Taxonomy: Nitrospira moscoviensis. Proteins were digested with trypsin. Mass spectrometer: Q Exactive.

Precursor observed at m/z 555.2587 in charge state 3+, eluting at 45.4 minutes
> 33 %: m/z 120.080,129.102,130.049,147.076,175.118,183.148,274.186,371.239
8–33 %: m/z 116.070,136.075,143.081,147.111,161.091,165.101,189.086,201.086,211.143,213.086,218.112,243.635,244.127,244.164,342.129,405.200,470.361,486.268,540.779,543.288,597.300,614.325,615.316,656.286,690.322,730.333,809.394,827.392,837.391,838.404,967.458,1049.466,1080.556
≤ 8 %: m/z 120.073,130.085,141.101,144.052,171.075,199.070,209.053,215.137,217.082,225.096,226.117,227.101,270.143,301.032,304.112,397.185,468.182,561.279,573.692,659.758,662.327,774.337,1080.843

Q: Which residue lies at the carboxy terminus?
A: R = arginine.

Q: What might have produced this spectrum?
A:
* FQEREFPDEPDVR (prob. 99%)

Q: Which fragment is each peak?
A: y2 = 274.186, immonium F = 120.080, y1 = 175.118, int. PDE = 342.129, y4 = 486.268, y5 = 615.316, y7-H2O++ = 405.200, y7-H2O = 809.394, b5 = 690.322, y7 = 827.392, b8 = 1049.466, y4++ = 243.635, y6 = 730.333, b6 = 837.391, y5-H2O = 597.300, a5 = 662.327, b4 = 561.279
Likely co-fragmented peptide: ADKPEDPATPIIESHAGDPVR, charge 4, m/z 554.53; its peaks: y3 = 371.239, y5 = 543.288, y6 = 614.325, b6 = 656.286, y9 = 967.458